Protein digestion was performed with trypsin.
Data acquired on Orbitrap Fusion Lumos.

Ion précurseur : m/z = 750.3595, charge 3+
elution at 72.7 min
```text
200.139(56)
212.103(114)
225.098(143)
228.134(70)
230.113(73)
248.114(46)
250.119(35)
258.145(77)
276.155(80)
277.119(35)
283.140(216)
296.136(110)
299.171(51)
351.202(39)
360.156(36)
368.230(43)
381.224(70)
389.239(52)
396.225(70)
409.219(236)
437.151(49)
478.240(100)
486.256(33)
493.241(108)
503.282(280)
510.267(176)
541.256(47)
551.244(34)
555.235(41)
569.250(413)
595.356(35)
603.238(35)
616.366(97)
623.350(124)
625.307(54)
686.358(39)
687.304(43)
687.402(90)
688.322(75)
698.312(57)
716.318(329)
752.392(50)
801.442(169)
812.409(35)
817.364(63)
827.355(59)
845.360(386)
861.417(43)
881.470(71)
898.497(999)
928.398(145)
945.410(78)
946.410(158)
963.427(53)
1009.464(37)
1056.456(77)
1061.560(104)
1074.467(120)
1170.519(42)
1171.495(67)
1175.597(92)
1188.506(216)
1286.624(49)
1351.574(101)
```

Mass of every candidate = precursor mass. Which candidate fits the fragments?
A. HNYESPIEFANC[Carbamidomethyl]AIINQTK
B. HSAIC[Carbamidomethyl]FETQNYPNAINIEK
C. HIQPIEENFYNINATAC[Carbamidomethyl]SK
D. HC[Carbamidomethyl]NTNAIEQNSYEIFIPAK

HSAIC[Carbamidomethyl]FETQNYPNAINIEK, labeled B.

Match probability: 99%
Fragment matches: 200.139: IN-CO internal | 212.103: PN internal | 225.098: b2 | 228.134: IN internal | 230.113: TQ internal | 258.145: y2-H2O | 276.155: y2 | 277.119: FE internal | 283.140: PNA internal | 296.136: b3 | 299.171: NAI internal | 381.224: a4 | 389.239: y3 | 396.225: PNAI internal | 409.219: b4 | 437.151: C[Carbamidomethyl]FE internal | 486.256: y4-NH3 | 503.282: y4 | 510.267: PNAIN internal | 541.256: a5 | 551.244: b5-H2O | 569.250: b5 | 616.366: y5 | 623.350: PNAINI internal | 687.402: y6 | 688.322: a6 | 698.312: b6-H2O | 716.318: b6 | 801.442: y7 | 817.364: b14 2+ | 827.355: b7-H2O | 845.360: b7 | 881.470: y8-NH3 | 898.497: y8 | 928.398: b8-H2O | 946.410: b8 | 1056.456: b9-H2O | 1061.560: y9 | 1074.467: b9 | 1175.597: y10 | 1188.506: b10 | 1351.574: b11